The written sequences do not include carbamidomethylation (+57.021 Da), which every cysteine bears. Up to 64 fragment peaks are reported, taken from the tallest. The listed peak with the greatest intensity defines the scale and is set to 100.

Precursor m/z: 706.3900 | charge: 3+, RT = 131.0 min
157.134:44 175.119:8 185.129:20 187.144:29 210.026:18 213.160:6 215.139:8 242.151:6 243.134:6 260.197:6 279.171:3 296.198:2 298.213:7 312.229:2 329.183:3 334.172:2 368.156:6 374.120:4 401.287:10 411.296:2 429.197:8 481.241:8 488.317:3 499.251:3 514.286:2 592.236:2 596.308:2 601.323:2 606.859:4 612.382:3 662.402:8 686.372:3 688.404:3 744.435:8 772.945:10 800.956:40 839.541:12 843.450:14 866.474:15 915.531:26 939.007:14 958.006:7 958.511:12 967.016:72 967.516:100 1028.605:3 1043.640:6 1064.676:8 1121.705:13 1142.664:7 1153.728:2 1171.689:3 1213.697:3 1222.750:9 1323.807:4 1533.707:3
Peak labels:
967.516  y19++ M+1
967.016  y19++
157.134  a2
800.956  y15++
185.129  b2
866.474  y16++
1121.705  y10
839.541  y7
958.511  y19-NH3++
401.287  y3
1222.750  y11
175.119  y1
1064.676  y9
662.402  y12++
958.006  y19-H2O++
242.151  b3
1323.807  y12
Putative peptide: ALGGSMGGYTTGPKPLIDLLR
Est. probability: 99%
Modifications: none
Formula: C94H157N25O28S
Matched intensity: 61%
Protein: Aminotransferase class I/classII large domain-containing protein (CELE_T25B9.1, Q22768)
Species: Caenorhabditis elegans
Order not shown by the fragments: A1-L2, G4-S5, G7-Y9, P13-K14, P15-D18
Probably co-isolated: EAANLLNEALSIR [z=2] - y4 488.317, b5 499.251, y6 688.404, y8 915.531, y9 1028.605, y11 1213.697

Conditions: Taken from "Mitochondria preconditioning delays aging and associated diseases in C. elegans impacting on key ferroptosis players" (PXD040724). organism=Caenorhabditis elegans. Enzyme: trypsin. Which instrument? Q Exactive.